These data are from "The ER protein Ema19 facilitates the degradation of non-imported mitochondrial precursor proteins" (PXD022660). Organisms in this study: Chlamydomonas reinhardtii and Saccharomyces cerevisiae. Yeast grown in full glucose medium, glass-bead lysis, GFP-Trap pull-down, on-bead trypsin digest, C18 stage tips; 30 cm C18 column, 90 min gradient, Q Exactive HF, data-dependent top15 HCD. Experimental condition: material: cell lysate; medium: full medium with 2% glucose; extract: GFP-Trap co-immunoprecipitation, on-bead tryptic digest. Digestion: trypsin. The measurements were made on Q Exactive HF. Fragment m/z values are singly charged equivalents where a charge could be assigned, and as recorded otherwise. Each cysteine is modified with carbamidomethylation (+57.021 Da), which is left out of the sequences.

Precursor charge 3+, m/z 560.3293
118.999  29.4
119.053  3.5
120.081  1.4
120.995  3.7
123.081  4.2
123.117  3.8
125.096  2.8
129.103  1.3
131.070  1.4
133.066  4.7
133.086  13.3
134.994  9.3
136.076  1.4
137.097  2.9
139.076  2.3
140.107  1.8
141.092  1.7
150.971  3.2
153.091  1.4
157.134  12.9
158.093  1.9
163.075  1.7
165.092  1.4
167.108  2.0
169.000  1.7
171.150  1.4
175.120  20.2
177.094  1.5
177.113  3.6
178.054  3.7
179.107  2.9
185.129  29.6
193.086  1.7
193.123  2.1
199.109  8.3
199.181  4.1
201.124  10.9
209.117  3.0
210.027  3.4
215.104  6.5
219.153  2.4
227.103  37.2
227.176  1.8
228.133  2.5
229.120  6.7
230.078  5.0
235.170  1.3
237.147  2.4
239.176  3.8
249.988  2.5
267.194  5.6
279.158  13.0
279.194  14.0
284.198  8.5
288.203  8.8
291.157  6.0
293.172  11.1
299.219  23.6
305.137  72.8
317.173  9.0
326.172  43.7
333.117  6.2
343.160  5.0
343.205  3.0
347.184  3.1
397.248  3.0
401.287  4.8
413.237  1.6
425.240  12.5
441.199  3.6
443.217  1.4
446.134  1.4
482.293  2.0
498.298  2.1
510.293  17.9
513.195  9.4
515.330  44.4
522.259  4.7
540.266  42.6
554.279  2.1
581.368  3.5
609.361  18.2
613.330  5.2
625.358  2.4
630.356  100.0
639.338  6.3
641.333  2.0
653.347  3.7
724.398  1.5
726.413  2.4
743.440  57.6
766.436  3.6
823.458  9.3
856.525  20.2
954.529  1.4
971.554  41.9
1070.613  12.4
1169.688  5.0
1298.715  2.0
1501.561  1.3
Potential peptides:
  LAVPEVVDLIDNLLR - 0.99
Modifications: none
Precursor mass error: -0.3 ppm
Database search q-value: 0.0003
Protein: Casein kinase II subunit alpha' (CKA2, P19454)
Species: Saccharomyces cerevisiae
Residues the ladder does not order: L1-A2, P4-E5
Peak annotations: 630.356 = y5, 743.440 = y6, 515.330 = y4, 326.172 = internal VPE, 540.266 = internal PEVVD, 971.554 = y8, 227.103 = internal PE, 185.129 = b2, 856.525 = y7, 175.120 = y1, 609.361 = b6, 510.293 = b5, 157.134 = a2, 425.240 = internal VPEV, 1070.613 = y9, 201.124 = internal EV-CO, 823.458 = b8, 288.203 = y2, 284.198 = b3, 199.109 = internal PE-CO, 229.120 = internal EV, 215.104 = internal VD, 613.330 = y5-NH3, 1169.688 = y10, 343.160 = internal IDN, 230.078 = internal DN, 401.287 = y3, 199.181 = internal LI-CO, 653.347 = internal PEVVDL, 581.368 = a6, 228.133 = internal NL, 726.413 = y6-NH3, 498.298 = y4-NH3, 158.093 = y1-NH3, 227.176 = internal LI, 954.529 = y8-NH3, 443.217 = internal EVVD